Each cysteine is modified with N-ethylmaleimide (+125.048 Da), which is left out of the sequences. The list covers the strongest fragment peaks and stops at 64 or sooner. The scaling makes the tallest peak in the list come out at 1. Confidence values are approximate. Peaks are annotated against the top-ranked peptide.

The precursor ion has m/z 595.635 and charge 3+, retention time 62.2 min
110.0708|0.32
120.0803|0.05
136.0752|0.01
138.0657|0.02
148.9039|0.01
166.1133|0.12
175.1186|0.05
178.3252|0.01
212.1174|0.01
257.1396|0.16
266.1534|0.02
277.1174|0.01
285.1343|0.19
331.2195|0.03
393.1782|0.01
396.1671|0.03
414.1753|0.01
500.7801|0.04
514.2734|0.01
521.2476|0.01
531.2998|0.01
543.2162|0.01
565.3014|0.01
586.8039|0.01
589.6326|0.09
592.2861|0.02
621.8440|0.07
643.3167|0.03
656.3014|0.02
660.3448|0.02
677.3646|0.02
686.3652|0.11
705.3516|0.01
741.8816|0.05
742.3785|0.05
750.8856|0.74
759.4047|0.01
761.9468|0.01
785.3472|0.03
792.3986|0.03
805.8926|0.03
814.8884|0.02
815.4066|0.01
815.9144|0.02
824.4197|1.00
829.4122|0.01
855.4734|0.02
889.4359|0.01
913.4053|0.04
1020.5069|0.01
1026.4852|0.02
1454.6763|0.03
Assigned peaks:
175.1186,y1
331.2195,y2
166.1133,y2^2
531.2998,y4
266.1534,y4^2
660.3448,y5
759.4047,y6
500.7801,y8^2
565.3014,y9^2
621.8440,y10^2
686.3652,y11^2
750.8856,y12^2
824.4197,y13^2
285.1343,b2
414.1753,b3
543.2162,b4
656.3014,b5
785.3472,b6
393.1782,b6^2
913.4053,b7
1026.4852,b8
1454.6763,b12
805.8926,b13^2
514.2734,y4-NH3
643.3167,y5-NH3
742.3785,y6-NH3
855.4734,y7-NH3
677.3646,y11-H2O^2
741.8816,y12-H2O^2
815.4066,y13-H2O^2
815.9144,y13-NH3^2
396.1671,b3-H2O
257.1396,a2
589.6326,precursor-H2O^3
277.1174,internal FE
110.0708,imm. H
120.0803,imm. F
Leading candidate: HFEELEQLVEAERR
Probability: 99%
Formula: C77H121N23O26 | Monoisotopic mass: 1783.8853 Da | Explained intensity: 94% | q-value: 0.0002 | Observed mass: 1783.883 Da

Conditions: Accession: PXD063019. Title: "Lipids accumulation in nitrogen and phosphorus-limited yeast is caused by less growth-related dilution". The study's record names Yarrowia lipolytica and Rhodotorula toruloides. The sample: strain: IFO0880; material: cells; method: label-free data-dependent acquisition, Orbitrap Fusion Lumos. Digest: trypsin. Ion dissociation was performed by HCD.